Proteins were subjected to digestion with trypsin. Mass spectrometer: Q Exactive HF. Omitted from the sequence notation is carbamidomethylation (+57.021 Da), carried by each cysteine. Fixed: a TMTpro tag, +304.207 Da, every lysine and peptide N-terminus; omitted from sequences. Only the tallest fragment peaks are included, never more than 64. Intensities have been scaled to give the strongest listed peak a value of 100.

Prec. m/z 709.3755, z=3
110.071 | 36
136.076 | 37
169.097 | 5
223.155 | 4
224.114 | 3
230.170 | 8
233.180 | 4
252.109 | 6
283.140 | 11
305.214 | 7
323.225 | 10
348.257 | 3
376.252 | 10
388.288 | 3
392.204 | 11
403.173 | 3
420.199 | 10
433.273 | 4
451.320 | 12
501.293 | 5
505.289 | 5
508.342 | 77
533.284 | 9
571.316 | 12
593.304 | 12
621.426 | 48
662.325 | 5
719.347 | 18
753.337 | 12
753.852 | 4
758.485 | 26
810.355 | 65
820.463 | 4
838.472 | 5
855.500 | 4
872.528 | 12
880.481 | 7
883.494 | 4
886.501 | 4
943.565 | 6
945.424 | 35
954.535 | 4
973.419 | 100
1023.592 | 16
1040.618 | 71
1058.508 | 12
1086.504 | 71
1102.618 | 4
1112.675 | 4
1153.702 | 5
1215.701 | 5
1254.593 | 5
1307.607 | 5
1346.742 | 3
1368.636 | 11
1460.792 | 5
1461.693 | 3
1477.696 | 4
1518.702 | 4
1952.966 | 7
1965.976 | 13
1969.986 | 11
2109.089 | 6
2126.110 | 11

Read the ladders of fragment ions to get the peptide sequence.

For the precursor at m/z 709.3755 in charge state 3+, the neutral mass is 2125.105 Da.

y ladder (C-terminus first), start = water + proton (19.018):
y1 451.320: +432.302 = K(+304.21)
y2 508.342: +57.022 = G
y3 621.426: +113.084 = L/I
y4 758.485: +137.059 = H
y5 872.528: +114.043 = N
y6 943.565: +71.037 = A
y7 1040.618: +97.053 = P
y8 1153.702: +113.084 = L/I
From the end of the y ladder to the whole peptide (MH+): 972.41 = an unread stretch

b series, N-terminal residue first, counted from a proton (1.007):
b1 376.252: +375.245 = A with the terminal +304.21
b2 433.273: +57.021 = G
b3 593.304: +160.031 = C(+57.02)
b4 753.337: +160.033 = C(+57.02)
b5 810.355: +57.018 = G
b6 973.419: +163.064 = Y
b7 1086.504: +113.085 = L/I
b9 1254.593: +168.089 = a gap, perhaps A + P
b10 1368.636: +114.043 = N

Assigned peptide AGCCGYIPANHLGK, theoretical mass 2125.106 Da. Telling L from I takes more than these masses.

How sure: almost certain, 99%
Identified fragments: Imm-H (110.071), Imm-Y (136.076), int(PA) (169.097), int(NH-CO) (224.114), int(NH) (252.109), int(PAN) (283.140), intact tag (305.214), a1 (348.257), b1 (376.252), int(PANH) (420.199), b2 (433.273), y1 (451.320), y2 (508.342), int(PANHL) (533.284), b3 (593.304), y3 (621.426), b4 (753.337), y4 (758.485), b5 (810.355), y5-NH3 (855.500), y5 (872.528), y6 (943.565), a6 (945.424), b6 (973.419), y7-NH3 (1023.592), y7 (1040.618), a7 (1058.508), b7 (1086.504), y8 (1153.702), b9 (1254.593), b10 (1368.636), parent (2126.110)